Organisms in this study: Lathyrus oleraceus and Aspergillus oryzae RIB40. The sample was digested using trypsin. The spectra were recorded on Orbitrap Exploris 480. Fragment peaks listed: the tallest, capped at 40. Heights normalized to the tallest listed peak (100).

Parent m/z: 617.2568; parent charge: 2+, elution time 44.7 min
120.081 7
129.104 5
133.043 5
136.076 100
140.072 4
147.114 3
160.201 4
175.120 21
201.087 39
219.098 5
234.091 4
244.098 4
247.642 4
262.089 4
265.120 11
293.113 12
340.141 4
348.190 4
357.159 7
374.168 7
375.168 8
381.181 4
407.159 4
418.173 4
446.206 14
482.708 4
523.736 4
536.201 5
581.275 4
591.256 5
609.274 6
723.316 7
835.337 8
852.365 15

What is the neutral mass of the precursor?
Computed: 1232.499 Da. Method: (m/z − 1.00728) × 2.

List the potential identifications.
C[Carbamidomethyl]TIAYNEYEA 0.99

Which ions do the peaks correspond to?
133.043: a1 | 136.076: Y immonium | 201.087: y2-H2O | 219.098: y2 | 234.091: a2 | 262.089: b2 | 265.120: internal-EY-CO | 293.113: internal-EY | 357.159: b3-H2O | 375.168: b3 | 407.159: internal-YNE | 446.206: b4 | 536.201: internal-NEYE | 581.275: a5 | 591.256: b5-H2O | 609.274: b5 | 723.316: b6 | 835.337: b7-NH3 | 852.365: b7

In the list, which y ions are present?
y2.

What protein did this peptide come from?
DNA, SC005 (AO090005000386, Q2USK9, Aspergillus oryzae), residues 240 to 249.

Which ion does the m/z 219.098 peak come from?
That peak, m/z 219.098, is y2: the last 2 residues (EA), charge 1+.

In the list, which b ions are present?
b2, b3, b4, b5, b6 and b7.